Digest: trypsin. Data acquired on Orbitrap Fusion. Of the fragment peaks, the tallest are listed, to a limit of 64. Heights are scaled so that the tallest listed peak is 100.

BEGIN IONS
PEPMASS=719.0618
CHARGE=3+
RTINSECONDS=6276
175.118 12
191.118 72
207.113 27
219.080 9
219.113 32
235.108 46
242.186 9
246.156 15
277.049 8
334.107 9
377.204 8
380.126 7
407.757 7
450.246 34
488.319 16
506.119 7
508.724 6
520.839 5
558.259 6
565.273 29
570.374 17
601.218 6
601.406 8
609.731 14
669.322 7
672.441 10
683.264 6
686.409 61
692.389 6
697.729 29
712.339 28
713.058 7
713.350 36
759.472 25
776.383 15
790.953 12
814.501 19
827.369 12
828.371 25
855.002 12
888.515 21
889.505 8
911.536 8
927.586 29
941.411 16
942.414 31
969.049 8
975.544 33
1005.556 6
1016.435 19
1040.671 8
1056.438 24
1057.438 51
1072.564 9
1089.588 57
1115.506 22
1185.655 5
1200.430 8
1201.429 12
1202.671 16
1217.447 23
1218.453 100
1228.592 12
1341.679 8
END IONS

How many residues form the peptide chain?
Its length is 18 residues.

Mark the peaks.
377.204 = y3+ +TEK | 686.409 = y6+ +PVI | 814.501 = y7+ +K | 407.757 = y7++ | 927.586 = y8+ +L | 1040.671 = y9+ +I | 520.839 = y9++ | 570.374 = y10++ +V | 790.953 = y13++ +YYD | 855.002 = y14++ +K | 911.536 = y15++ +I | 969.049 = y16++ +D | 219.080 = b2+ +M(ox)A | 334.107 = b3+ +D | 1016.435 = b8+ | 508.724 = b8++ | 1115.506 = b9+ +V | 558.259 = b9++ | 1228.592 = b10+ +I | 1341.679 = b11+ +L | 697.729 = p-CH4SO+++ | 713.058 = p-H2O+++

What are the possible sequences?
M(ox)ADIKYYDVILKPVITEK
P(correct): 99%

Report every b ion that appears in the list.
b2, b3, b8, b9, b10 and b11.

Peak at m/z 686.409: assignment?
Peak m/z 686.409 -> y6+: the last 6 residues (PVITEK), charge 1+.